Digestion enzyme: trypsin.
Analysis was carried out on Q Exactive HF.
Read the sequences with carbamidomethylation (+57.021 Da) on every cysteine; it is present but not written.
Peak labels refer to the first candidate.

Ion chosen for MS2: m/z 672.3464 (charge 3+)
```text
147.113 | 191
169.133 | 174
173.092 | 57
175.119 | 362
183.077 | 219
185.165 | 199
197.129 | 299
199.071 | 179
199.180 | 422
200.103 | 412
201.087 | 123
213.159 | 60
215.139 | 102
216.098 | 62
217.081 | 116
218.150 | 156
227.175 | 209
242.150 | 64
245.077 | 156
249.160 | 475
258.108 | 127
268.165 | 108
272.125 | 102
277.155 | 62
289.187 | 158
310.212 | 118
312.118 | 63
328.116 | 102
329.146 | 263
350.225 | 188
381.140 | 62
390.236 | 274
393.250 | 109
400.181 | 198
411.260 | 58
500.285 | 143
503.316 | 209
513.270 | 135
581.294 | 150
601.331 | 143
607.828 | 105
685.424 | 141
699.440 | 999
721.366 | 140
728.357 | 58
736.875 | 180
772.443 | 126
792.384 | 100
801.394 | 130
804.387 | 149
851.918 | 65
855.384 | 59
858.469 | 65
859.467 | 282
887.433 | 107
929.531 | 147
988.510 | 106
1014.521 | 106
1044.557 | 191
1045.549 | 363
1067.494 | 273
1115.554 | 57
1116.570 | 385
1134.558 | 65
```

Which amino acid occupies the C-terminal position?
Lysine, i.e. K.

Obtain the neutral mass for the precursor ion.
In daltons, 2014.017, from (m/z − 1.00728) × 3.

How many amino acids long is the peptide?
The peptide has 20 residues.

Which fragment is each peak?
  147.11 y(1) +K
  218.15 y(2) +A
  289.19 y(3) +A
  390.24 y(4) +T
  503.32 y(5) +I
  699.44 y(7) +PV
  350.23 y(7)(2+)
  929.53 y(9) +TE
  1044.56 y(10) +D
  200.10 b(2) +AQ
  329.15 b(3) +E
  400.18 b(4) +A
  513.27 b(5) +L
  728.36 b(7) +QS
  183.08 b(2)-17
  312.12 b(3)-17
  855.38 b(9)-17
  272.13 GVD internal
  310.21 PVI internal
  411.26 PVIT internal

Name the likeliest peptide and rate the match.
AQEALQSSGVDTEPVITAAK, 99%